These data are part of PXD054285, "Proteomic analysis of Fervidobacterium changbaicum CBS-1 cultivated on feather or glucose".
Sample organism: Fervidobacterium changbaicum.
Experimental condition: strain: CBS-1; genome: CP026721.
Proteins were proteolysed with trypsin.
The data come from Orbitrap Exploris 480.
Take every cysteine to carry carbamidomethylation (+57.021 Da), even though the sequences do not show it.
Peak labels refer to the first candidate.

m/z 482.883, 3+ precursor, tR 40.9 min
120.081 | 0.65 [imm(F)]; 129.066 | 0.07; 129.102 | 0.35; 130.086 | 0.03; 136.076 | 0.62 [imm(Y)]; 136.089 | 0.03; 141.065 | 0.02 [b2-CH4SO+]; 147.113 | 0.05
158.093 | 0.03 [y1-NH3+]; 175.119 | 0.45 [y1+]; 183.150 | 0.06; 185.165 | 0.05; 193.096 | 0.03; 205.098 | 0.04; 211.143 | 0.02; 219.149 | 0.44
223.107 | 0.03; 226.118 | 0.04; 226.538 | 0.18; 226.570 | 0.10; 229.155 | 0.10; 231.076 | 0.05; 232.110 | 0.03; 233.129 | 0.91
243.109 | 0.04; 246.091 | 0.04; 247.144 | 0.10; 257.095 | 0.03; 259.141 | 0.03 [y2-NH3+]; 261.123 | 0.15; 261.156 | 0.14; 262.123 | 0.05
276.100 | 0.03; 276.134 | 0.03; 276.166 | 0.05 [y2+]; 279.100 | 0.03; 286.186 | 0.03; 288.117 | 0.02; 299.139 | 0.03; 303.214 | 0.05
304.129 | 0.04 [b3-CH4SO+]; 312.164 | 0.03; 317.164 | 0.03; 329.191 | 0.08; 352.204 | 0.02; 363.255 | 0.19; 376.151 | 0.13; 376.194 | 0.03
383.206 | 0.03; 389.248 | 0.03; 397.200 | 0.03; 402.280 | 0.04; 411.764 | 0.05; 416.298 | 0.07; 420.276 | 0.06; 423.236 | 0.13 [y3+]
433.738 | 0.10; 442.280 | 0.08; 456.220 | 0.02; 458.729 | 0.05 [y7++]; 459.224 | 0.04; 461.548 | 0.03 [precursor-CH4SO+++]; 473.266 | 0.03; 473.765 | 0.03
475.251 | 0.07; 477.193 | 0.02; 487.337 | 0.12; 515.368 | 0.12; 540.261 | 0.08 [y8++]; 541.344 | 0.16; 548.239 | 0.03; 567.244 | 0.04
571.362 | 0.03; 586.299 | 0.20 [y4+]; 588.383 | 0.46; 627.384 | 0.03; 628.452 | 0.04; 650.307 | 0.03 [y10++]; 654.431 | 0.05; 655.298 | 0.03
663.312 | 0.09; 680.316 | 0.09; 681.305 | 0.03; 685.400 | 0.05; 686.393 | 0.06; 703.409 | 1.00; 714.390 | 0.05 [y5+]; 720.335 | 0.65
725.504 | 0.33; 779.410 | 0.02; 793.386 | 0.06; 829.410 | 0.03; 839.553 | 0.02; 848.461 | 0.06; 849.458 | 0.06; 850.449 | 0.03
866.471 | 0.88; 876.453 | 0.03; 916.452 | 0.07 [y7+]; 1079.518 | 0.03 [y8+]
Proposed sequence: M(ox)GYYSDKYFTR
Match probability: 99%
Other possibilities: none close
Modified residues: oxidation on M1
Monoisotopic mass: 1445.6286 Da
Bonds covered: 8 of 10
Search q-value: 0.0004
Protein match: nicotinate phosphoribosyltransferase (CBS1_02950, A0ABX5QU74)
Position in protein: 18-28
Protein's organism: Fervidobacterium changbaicum
Observed mass: 1445.627 Da
Apparently also in the isolation window: KHNDANILVLPGR/3 at m/z 482.94, with y3+ at 329.191, y4+ at 442.280, y5+ at 541.344, y6+ at 654.431, b6+ at 680.316